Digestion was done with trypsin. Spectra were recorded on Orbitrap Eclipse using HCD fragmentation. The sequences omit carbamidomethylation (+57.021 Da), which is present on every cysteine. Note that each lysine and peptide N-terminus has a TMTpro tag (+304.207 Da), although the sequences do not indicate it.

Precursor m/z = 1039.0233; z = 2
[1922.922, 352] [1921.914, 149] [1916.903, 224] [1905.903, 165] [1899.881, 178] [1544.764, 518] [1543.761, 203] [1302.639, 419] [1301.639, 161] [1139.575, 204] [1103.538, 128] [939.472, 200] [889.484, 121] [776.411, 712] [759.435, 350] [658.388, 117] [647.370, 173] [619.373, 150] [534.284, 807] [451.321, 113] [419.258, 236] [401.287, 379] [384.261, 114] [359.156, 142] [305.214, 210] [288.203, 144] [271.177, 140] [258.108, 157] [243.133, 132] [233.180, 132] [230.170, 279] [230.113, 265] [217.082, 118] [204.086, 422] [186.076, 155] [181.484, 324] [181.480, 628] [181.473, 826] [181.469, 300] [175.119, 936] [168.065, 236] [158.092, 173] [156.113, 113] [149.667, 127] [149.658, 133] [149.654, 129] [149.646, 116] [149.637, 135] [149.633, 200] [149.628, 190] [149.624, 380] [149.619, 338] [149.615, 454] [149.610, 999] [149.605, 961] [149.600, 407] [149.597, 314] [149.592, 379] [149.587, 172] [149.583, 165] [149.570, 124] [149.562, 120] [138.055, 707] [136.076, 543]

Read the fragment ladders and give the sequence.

The precursor at m/z 1039.0233 with charge 2+ has a neutral mass of 2076.032 Da.

y ladder, read from the C-terminal end, beginning with water plus a proton (19.018):
y1 175.119: +156.101 = R
y2 288.203: +113.084 = L/I
y3 401.287: +113.084 = L/I
y5 658.388: +257.101 = a gap (could be A + W, or C(+57.02) + P, or E + Q, in either order)
y6 759.435: +101.047 = T
y? 1301.639: +542.204 = a stretch of undetermined residues
y? 1543.761: +242.122 = a gap (could be E + L/I, in either order)
How far from the last y ion to MH+? 533.28 = a gap (could be D + N, after taking off the terminal +304.21, in either order)

b series (read from the N-terminus; start 1.007, a proton):
b1 419.258: +418.251 = N with the terminal +304.21
b2 534.284: +115.026 = D
b3 647.370: +113.086 = L/I
b4 776.411: +129.041 = E
b5 939.472: +163.061 = Y

The complement of y 759.435 lies 379.14 from b 939.472: a stretch of undetermined residues

The steps fix NDLEY(379.14 Da)T(257.101 Da)LLR, where a mass stands for residues that they leave open. I and L are not distinguished.

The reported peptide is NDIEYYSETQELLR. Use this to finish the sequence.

379.14: YSE, 379.138 by calculation
257.101: QE, 257.101 by calculation
Calculated mass 2076.034 Da; observed 2076.032 Da.

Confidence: almost certain
Ion assignments: 136.08 Imm-Y; 158.09 y1-17; 175.12 y1; 271.18 y2-17; 288.20 y2; 305.21 tag ion; 359.16 internal ETQ; 384.26 y3-17; 401.29 y3; 419.26 b1; 534.28 b2; 619.37 a3; 647.37 b3; 658.39 y5; 759.44 y6; 776.41 b4; 939.47 b5; 1301.64 y10; 1543.76 y12